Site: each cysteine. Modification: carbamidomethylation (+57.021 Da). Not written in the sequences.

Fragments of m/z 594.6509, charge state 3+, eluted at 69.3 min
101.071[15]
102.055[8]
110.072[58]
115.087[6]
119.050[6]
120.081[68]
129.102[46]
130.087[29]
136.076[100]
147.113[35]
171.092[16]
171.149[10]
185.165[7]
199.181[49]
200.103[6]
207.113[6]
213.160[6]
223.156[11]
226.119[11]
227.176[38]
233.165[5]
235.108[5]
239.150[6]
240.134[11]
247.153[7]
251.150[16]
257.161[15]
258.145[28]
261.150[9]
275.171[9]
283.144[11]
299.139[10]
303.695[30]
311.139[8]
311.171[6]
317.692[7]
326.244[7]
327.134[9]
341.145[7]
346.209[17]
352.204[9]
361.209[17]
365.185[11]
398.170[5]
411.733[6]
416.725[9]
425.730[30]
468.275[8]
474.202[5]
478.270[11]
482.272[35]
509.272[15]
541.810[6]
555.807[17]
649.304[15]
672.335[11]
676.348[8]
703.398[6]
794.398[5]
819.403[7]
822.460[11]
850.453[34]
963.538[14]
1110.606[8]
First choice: HLRNISELFYYAQK
ID confidence: 99%
Could also be: none
Formula: C83H124N22O22; Theoretical neutral mass: 1780.9261 Da; Precursor mass error: +2.7 ppm; Explained intensity: 72%; Protein: Mitochondrial Rho GTPase 2 (Rhot2, Q8JZN7); Species: Mus musculus; Measured neutral mass: 1780.931 Da; Stretches of unproven order: H1-L2, R3-N4
Explained peaks: 101.071: imm(Q); 102.055: imm(E); 110.072: imm(H); 120.081: imm(F); 129.102: y1-H2O+; 130.087: y1-NH3+; 136.076: imm(Y); 147.113: y1+; 200.103: internal AQ; 207.113: internal YA-CO; 223.156: a2+; 235.108: internal YA; 251.150: b2+; 257.161: y2-H2O+; 258.145: y2-NH3+; 261.150: b4++; 275.171: y2+; 283.144: internal FY-CO; 299.139: internal YY-CO; 311.139: internal FY; 317.692: b5++; 327.134: internal YY; 346.209: y3+; 352.204: b6-H2O++; 361.209: b6++; 398.170: internal YYA; 416.725: b7-H2O++; 425.730: b7++; 474.202: internal FYY; 482.272: b8++; 509.272: y4+; 555.807: b9++; 672.335: y5+; 703.398: b6-H2O+; 819.403: y6+; 822.460: a7+; 850.453: b7+; 963.538: b8+; 1110.606: b9+

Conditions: Sample from Mus musculus. Experimental condition: fraction: SAX fraction pH 3. The digest was prepared with trypsin. Spectra were acquired by HCD fragmentation.